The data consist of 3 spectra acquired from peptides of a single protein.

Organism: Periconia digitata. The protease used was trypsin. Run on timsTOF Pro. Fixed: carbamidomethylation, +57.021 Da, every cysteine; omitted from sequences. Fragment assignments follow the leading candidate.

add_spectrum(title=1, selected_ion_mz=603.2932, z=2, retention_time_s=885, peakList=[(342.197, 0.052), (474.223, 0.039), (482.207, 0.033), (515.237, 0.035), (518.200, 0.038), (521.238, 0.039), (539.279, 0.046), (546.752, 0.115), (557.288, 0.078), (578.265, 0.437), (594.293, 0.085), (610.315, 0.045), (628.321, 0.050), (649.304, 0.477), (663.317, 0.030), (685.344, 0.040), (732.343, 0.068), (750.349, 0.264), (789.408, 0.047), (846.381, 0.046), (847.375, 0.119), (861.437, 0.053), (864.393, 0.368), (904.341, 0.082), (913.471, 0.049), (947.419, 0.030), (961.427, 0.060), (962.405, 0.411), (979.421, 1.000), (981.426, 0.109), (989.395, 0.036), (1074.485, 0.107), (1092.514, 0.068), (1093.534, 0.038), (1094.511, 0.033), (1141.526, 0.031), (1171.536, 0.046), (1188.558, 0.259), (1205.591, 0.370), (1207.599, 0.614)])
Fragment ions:
m/z 342.197: b3
m/z 521.238: y4
m/z 539.279: b5-H2O
m/z 546.752: y10++
m/z 557.288: b5
m/z 578.265: y5
m/z 594.293: precursor-H2O++
m/z 610.315: b6-H2O
m/z 628.321: b6
m/z 649.304: y6
m/z 685.344: b7
m/z 732.343: y7-H2O
m/z 750.349: y7
m/z 846.381: y8-H2O
m/z 847.375: y8-NH3
m/z 864.393: y8
m/z 962.405: y9-NH3
m/z 979.421: y9
m/z 1074.485: y10-H2O
m/z 1092.514: y10
Candidates, best first:
1. LLDNTAGCVSR	confident, 99%

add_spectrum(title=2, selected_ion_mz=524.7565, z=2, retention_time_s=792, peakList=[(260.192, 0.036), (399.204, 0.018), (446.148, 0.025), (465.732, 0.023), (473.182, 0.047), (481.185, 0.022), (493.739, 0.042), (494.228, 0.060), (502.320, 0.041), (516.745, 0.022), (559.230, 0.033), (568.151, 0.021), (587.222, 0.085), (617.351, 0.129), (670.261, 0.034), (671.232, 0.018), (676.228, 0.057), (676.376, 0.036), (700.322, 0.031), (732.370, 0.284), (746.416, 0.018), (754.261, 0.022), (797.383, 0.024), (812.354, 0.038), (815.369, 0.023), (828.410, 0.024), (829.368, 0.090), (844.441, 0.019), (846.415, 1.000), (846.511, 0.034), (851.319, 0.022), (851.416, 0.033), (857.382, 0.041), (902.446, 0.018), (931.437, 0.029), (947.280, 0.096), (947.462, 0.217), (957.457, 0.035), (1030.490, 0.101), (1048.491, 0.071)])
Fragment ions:
m/z 260.192: y2
m/z 446.148: int(TNDD)
m/z 473.182: int(DDEI)
m/z 502.320: y4
m/z 617.351: y5
m/z 732.370: y6
m/z 828.410: y7-H2O
m/z 846.415: y7
m/z 947.462: y8
Candidates, best first:
1. TTNDDEILK	confident, 99%

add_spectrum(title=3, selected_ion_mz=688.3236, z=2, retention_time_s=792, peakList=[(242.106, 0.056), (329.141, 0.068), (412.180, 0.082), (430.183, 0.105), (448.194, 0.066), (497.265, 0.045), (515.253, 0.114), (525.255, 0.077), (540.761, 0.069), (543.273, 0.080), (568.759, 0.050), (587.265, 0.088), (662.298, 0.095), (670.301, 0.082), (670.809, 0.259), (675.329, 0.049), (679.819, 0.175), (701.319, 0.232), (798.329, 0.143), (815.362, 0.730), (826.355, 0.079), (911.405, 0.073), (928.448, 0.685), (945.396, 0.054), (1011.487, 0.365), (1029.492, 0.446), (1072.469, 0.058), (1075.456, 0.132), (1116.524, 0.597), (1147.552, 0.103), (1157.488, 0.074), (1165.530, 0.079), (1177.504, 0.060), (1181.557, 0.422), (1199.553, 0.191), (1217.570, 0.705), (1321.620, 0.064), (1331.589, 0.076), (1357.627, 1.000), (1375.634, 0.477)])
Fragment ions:
m/z 329.141: b4-H2O
m/z 515.253: y8++
m/z 543.273: b6-H2O
m/z 675.329: b7
m/z 701.319: y5
m/z 798.329: y6-NH3
m/z 815.362: y6
m/z 928.448: y7
m/z 1011.487: y8-H2O
m/z 1029.492: y8
m/z 1116.524: y9
m/z 1199.553: y10-H2O
m/z 1217.570: y10
m/z 1375.634: precursor
Candidates, best first:
1. SATSTLNNNYYK	confident, 99%

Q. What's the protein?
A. Importin N-terminal domain-containing protein (PDIGIT_LOCUS5063, A0A9W4XKM9).

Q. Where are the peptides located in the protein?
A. SATSTLNNNYYK (23-34), TTNDDEILK (954-962), LLDNTAGCVSR (983-993).

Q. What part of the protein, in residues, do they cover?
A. The coverage comes to 32 of 1081 residues, or 3%.